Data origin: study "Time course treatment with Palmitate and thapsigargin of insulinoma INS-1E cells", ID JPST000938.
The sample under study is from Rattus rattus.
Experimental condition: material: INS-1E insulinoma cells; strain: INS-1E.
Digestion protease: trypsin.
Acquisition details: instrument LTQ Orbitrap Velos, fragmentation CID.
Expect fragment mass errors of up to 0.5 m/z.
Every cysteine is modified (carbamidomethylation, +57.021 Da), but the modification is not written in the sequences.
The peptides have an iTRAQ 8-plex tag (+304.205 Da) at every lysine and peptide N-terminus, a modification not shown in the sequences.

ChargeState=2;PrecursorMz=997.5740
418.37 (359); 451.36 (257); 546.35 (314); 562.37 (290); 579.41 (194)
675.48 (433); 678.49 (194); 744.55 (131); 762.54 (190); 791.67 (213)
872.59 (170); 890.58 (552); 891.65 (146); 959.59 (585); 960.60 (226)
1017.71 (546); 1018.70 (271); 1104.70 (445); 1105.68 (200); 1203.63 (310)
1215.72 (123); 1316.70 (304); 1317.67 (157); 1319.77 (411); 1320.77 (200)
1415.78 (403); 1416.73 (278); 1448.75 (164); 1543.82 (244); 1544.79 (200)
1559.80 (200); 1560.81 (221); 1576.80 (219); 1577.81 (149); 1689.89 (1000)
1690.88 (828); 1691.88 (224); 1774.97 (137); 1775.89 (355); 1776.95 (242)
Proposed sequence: LQESQSPELVQK
Est. probability: 99%
Modifications: only the fixed ones; Error: +1.5 ppm; Share of listed intensity explained: 77%; Measured neutral mass: 1993.133 Da; Residues whose order the peaks leave open: P7-E8
Explained peaks: 959.59 = b6-H2O+ | 890.58 = b5+ | 1017.71 = y6+ | 1104.70 = y7+ | 675.48 = b3+ | 1319.77 = y9+ | 1415.78 = b10+ | 418.37 = b1+ | 546.35 = b2+ | 1203.63 = b8+ | 1316.70 = b9+ | 562.37 = y2-NH3+ | 1416.73 = b10+ 13C | 1018.70 = y6+ 13C | 451.36 = y1+ | 1543.82 = b11+ | 960.60 = b6-H2O+ 13C | 1560.81 = y11-NH3+ 13C | 1576.80 = y11+ | 791.67 = y4+ | 1105.68 = y7+ 13C | 1559.80 = y11-NH3+ | 1544.79 = b11+ 13C | 1320.77 = y9+ 13C | 678.49 = y3+ | 579.41 = y2+ | 762.54 = b4+ | 872.59 = b5-H2O+ | 1448.75 = y10+ | 1317.67 = b9+ 13C | 1577.81 = y11+ 13C | 891.65 = b5+ 13C | 744.55 = b4-H2O+ | 1215.72 = y8-NH3+